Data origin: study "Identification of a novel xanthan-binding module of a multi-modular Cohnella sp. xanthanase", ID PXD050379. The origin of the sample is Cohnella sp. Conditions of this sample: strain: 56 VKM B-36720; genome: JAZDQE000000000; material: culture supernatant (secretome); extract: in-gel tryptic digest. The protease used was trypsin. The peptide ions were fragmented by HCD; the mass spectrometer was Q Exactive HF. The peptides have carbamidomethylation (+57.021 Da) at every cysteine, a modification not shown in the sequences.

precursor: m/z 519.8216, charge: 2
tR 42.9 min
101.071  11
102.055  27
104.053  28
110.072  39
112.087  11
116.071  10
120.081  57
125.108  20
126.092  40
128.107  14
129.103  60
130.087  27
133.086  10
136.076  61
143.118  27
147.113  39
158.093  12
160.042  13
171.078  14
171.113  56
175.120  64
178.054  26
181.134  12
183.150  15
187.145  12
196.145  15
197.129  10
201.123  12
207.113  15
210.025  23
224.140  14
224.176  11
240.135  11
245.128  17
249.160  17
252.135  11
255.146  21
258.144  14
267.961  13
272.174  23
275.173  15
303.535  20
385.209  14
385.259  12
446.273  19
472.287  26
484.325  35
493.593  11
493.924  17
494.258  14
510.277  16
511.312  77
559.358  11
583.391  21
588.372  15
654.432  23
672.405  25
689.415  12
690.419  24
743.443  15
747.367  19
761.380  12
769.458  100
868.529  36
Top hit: (ac)-KVDAVVIPR
Posterior probability: 90%
Other candidates: -
PTMs: acetylation on the N-terminus | Molecular formula: C47H83N13O13 | Theoretical neutral mass: 1037.6233 Da | Mass error: +5.1 ppm | Intensity explained: 35% | Bonds covered: 8 of 8 | Precursor neutral mass: 1037.629 Da | Residues the ladder does not order: none
What each peak is:
175.120 y1
272.174 y2
385.259 y3
484.325 y4
583.391 y5
654.432 y6
769.458 y7
868.529 y8
171.113 b1
385.209 b3
158.093 y1-NH3
255.146 y2-NH3
143.118 a1
511.312 p-NH3^2
112.087 immonium R-NH3